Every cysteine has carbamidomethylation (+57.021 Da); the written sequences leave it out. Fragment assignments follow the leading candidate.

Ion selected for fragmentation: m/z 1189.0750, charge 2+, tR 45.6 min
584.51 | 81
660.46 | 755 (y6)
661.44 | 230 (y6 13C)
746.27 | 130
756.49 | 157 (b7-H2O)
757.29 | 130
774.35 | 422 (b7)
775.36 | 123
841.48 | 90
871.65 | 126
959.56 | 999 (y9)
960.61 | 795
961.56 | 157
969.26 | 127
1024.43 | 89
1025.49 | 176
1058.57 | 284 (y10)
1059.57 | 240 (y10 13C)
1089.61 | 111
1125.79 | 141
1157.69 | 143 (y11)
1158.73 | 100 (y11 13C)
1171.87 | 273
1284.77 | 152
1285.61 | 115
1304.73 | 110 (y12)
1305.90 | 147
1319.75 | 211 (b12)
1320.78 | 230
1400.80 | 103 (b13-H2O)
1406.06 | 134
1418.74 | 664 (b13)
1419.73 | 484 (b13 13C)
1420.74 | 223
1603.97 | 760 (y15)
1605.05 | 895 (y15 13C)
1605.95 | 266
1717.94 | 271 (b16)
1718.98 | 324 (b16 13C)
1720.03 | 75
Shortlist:
1. AEEYGSHPTTFVVPSDGTVEVR (90%)
Precursor error: +5.1 ppm
Intensity explained: 65%
Protein: Isocitrate dehydrogenase [NADP] (H641_08677, U1EUH2)
Residues: 414-435
Residues whose order the peaks leave open: A1-H7, P8-T10, P14-D16, G17-R22

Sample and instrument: The sample was taken from Cutibacterium granulosum DSM 20700. Digestion was done with trypsin. Instrument: Orbitrap Fusion Lumos (fragmentation by CID). The fragment scans are low resolution (about ±0.5 m/z).